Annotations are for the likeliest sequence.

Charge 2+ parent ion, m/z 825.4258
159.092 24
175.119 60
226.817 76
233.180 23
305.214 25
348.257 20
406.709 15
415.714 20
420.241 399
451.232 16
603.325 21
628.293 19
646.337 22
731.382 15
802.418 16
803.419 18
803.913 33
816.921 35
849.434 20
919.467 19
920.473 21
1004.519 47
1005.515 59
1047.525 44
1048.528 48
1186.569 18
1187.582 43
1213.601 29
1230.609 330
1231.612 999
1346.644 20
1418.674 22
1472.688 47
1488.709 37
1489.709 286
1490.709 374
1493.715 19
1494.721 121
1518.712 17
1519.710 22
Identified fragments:
mz,ion
175.119,y1
603.325,y4
731.382,y5
802.418,y6
1004.519,y8
1230.609,y10
420.241,b1
646.337,b3
919.467,b6
1047.525,b7
628.293,internal-PETTAQ
159.092,immonium W
305.214,tag ion
920.473,b6 iso1
1005.515,y8 iso1
1048.528,b7 iso1
Likeliest peptide: [TMTpro]-DPETTAQWIER
Confidence: near certain
Alternatives: nothing close
PTMs: a TMTpro tag on the N-terminus; Calculated mass: 1648.8381 Da; Precursor mass error: -0.7 ppm; Matched intensity: 33%; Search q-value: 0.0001; Order not shown by the fragments: P2-E3, W8-E10

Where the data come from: The proteins were cleaved with trypsin. Data acquired on Orbitrap Fusion Lumos.